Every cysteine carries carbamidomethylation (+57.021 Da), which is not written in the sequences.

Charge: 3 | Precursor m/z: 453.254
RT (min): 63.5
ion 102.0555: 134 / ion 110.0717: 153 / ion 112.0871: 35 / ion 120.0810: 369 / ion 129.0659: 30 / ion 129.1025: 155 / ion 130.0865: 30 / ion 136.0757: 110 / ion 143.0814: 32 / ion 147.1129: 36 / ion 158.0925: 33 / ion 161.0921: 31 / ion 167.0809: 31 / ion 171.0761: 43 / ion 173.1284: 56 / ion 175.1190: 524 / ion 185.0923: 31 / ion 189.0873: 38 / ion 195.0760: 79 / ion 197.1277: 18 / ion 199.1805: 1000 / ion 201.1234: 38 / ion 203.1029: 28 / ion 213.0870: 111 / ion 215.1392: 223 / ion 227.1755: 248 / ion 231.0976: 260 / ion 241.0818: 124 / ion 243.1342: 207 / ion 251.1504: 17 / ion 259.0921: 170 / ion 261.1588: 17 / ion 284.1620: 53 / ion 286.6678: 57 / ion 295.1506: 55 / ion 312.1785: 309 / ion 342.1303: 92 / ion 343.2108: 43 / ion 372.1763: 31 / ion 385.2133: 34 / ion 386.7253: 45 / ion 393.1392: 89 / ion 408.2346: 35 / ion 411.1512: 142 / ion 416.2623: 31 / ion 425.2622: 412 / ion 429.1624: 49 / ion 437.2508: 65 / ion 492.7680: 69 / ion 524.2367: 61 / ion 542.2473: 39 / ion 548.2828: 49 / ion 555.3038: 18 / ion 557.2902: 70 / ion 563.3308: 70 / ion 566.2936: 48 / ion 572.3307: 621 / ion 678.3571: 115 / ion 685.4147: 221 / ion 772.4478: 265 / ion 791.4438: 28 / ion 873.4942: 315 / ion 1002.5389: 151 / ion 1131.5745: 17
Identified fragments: 175.1190 is y1 +R | 312.1785 is y2 +H | 425.2622 is y3 +L | 572.3307 is y4 +F | 286.6678 is y4^2+ | 685.4147 is y5 +L | 343.2108 is y5^2+ | 772.4478 is y6 +S | 386.7253 is y6^2+ | 873.4942 is y7 +T | 437.2508 is y7^2+ | 1002.5389 is y8 +E | 1131.5745 is y9 +E | 566.2936 is y9^2+ | 227.1755 is b2 +LL | 158.0925 is y1-NH3 | 295.1506 is y2-NH3 | 408.2346 is y3-NH3 | 555.3038 is y4-NH3 | 492.7680 is y8-H2O^2+ | 557.2902 is y9-H2O^2+ | 199.1805 is a2 | 161.0921 is internal TS-CO | 171.0761 is internal TS-H2O | 173.1284 is internal SL-CO | 189.0873 is internal TS | 201.1234 is internal SL | 203.1029 is internal ET-CO | 213.0870 is internal ET-H2O | 215.1392 is internal LE-CO | 231.0976 is internal ET | 241.0818 is internal EE-H2O | 243.1342 is internal LE | 251.1504 is internal LH | 259.0921 is internal EE | 261.1588 is internal LF | 372.1763 is internal LEE | 102.0555 is imm E | 110.0717 is imm H | 112.0871 is imm R-NH3 | 120.0810 is imm F
Top candidate: LLEETSLFLHR, high
Mods: none; Chemical formula: C62H100N16O18; Explained intensity: 83%; Bonds covered: 9 of 10; Protein match: histidine kinase (MXAN_0712, Q1DEE3); Location: 1796-1806; Protein's organism: Myxococcus xanthus; Precursor neutral mass: 1356.740 Da; Stretches of unproven order: none

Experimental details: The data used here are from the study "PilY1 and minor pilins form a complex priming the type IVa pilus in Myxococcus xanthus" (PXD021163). Sample source (organism): Myxococcus xanthus DK 1622. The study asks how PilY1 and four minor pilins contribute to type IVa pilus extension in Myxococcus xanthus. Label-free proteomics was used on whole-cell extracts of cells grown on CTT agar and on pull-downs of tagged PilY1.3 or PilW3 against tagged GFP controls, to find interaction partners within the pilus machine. Experimental condition: strain: DK1622 derivative. Peptides were produced with trypsin as the protease. Instrument for these spectra: Q Exactive.